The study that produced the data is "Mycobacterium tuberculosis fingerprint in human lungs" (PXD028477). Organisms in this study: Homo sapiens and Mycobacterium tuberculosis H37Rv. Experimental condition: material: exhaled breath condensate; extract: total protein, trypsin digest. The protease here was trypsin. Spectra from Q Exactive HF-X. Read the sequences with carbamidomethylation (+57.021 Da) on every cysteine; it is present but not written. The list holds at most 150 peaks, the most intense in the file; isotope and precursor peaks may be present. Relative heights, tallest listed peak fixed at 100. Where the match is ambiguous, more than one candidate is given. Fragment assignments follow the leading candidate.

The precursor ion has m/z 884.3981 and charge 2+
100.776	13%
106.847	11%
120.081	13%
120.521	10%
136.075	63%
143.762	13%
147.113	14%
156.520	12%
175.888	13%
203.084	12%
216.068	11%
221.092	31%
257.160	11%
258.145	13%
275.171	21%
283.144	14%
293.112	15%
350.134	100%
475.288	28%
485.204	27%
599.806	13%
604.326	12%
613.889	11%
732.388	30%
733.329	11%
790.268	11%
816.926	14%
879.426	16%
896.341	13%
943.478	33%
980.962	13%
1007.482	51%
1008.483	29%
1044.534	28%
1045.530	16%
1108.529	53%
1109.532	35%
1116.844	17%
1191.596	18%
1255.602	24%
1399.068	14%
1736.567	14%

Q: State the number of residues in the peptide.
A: The peptide is 16 residues long.

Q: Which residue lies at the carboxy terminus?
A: Lysine, K.

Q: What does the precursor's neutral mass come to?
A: Neutral mass: 1766.782 Da; formula: (m/z − 1.00728) × 2.

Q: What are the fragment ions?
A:
* 147.113 = y1
* 275.171 = y2
* 475.288 = y4
* 604.326 = y5
* 732.388 = y7
* 879.426 = y8
* 1007.482 = y10
* 1108.529 = y11
* 1255.602 = y12
* 221.092 = b2
* 350.134 = b3
* 257.160 = y2-H2O
* 258.145 = y2-NH3
* 943.478 = y10-CH4SO
* 1044.534 = y11-CH4SO
* 1191.596 = y12-CH4SO
* 203.084 = b2-H2O
* 293.112 = int. EY
* 120.081 = imm(F)
* 136.075 = imm(Y)
* 1008.483 = y10 13C
* 1045.530 = y11-CH4SO 13C
* 1109.532 = y11 13C

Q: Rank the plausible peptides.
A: YGEYFTGAM[+15.9949]GAESIQK
Probability correct: 0.99